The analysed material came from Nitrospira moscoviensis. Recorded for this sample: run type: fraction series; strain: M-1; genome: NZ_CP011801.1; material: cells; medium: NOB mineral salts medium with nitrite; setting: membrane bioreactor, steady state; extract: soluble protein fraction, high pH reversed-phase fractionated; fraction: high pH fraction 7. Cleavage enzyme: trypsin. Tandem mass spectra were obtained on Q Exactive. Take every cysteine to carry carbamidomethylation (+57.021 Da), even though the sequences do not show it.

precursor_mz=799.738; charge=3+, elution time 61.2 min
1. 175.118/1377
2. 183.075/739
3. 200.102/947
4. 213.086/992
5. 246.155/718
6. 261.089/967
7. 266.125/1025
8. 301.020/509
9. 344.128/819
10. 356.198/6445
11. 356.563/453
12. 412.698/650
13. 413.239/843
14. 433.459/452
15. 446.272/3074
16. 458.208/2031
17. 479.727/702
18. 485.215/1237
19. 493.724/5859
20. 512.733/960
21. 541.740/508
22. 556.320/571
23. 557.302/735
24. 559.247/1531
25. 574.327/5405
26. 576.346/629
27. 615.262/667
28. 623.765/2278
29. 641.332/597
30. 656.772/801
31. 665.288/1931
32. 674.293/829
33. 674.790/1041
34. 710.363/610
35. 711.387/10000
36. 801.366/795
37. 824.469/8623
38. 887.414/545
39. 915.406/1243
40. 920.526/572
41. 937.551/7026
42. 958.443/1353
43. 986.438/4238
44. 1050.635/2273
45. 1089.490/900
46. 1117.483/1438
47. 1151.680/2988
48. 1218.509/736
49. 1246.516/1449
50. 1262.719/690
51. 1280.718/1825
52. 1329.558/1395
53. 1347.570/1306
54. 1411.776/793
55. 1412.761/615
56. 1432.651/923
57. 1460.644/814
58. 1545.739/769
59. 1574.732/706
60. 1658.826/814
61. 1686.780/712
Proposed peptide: AQRPSTCNAMETLLIHQSIAR (near certain, 99%)
Modified residues: only the fixed ones; Formula: C99H169N33O32S2; Theoretical neutral mass: 2396.2053 Da; Intensity explained: 87%; Cleavages seen: 16 of 20; Source protein: Gamma-glutamyl phosphate reductase (proA, A0A0K2GFW8); Position in protein: 271-291; Neutral mass: 2396.192 Da; Residues whose order the peaks leave open: A1-Q2, P4-T6, S18-I19
Annotated peaks:
- y6, 711.387
- y7, 824.469
- y8, 937.551
- b3, 356.198
- b9^2, 493.724
- y5, 574.327
- b9, 986.438
- y4, 446.272
- y10, 1151.680
- b11^2, 623.765
- y9, 1050.635
- b8^2, 458.208
- b12-18^2, 665.288
- y11, 1280.718
- b10^2, 559.247
- b11, 1246.516
- b10, 1117.483
- b12-18, 1329.558
- y1, 175.118
- a9, 958.443
- b12, 1347.570
- b8, 915.406
- b9-17^2, 485.215
- b12^2 iso1, 674.790
- int(HQ), 266.125
- int(ME), 261.089
- b2, 200.102
- a13, 1432.651
- a10, 1089.490
- b12^2, 674.293
- b13, 1460.644
- b7, 801.366
- y12, 1411.776
- b2-17, 183.075
- y5-17, 557.302
- y2, 246.155
- y11-18, 1262.719
- y10^2, 576.346
- b6, 641.332
- y8-17, 920.526
- y5-18, 556.320
- a8, 887.414